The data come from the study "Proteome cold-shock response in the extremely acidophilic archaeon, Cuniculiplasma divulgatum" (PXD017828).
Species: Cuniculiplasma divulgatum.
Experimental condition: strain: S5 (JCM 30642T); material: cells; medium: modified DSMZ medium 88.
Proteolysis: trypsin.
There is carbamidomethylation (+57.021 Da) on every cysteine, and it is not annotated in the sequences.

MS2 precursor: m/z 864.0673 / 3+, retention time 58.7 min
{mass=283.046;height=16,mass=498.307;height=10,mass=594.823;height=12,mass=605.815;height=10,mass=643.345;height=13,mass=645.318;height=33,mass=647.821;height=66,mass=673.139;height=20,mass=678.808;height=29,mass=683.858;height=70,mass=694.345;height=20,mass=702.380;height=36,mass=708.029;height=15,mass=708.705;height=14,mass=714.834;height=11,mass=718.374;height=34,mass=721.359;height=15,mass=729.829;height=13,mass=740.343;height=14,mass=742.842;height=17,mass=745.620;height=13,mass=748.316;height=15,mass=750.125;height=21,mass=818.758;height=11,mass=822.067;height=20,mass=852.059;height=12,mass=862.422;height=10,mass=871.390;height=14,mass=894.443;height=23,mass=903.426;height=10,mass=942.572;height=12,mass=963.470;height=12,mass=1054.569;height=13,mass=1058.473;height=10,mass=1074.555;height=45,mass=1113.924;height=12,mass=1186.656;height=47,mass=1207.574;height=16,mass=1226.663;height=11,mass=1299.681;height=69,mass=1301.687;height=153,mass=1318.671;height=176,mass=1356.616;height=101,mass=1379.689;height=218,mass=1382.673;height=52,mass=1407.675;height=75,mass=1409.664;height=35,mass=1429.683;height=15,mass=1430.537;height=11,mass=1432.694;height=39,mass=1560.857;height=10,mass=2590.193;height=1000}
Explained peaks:
894.44  y7+
1356.62  y11+
678.81  y11++
714.83  b13-H2O++
2590.19  p+
Putative IDs:
1. MKNEGIQFQSAPDSYYDELAQR: low
Precursor neutral mass: 2589.180 Da